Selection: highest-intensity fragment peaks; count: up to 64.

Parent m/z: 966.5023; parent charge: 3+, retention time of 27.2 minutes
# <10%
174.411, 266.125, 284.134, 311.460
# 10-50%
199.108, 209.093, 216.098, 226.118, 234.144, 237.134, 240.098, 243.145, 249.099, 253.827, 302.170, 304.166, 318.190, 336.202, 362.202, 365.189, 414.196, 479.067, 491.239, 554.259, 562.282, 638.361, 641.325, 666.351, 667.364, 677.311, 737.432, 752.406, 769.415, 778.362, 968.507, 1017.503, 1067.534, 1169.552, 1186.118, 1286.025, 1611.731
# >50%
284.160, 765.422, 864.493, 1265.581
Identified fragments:
199.108,PT internal
216.098,SQ internal
234.144,y2
237.134,HV internal
243.145,NK internal
266.125,QH internal
284.160,b3-H2O
302.170,b3
336.202,HVV internal
362.202,y4
365.189,VQH internal
414.196,PTSQ internal
491.239,y5
562.282,y6
638.361,a6
641.325,PTSQLN internal
666.351,b6
677.311,y7
737.432,a7
765.422,b7
778.362,y8
864.493,b8
1017.503,y20++
1265.581,y13
Possible peptides: {"STIVQHVVPTSQLNKPTTTSTDAEGASK": "90%"}
Modifications: none | Molecular formula: C122H205N35O46 | Calculated monoisotopic mass: 2896.4778 Da | Matched intensity: 71% | Observed mass: 2896.485 Da | Cleavage: one end was not made by the enzyme

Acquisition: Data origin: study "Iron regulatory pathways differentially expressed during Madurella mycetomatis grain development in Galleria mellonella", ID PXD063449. Sample species: Madurella mycetomatis. Sample conditions: strain: MM55; material: mycelia; treatment: iron limitation; time: 7 days; medium: iron-deplete yeast nitrogen base with glucose and glutamine, pH 6.5; extract: SDS lysate, FASP tryptic digest. Digestion protease: trypsin. Instrument: Q Exactive; fragmentation: HCD.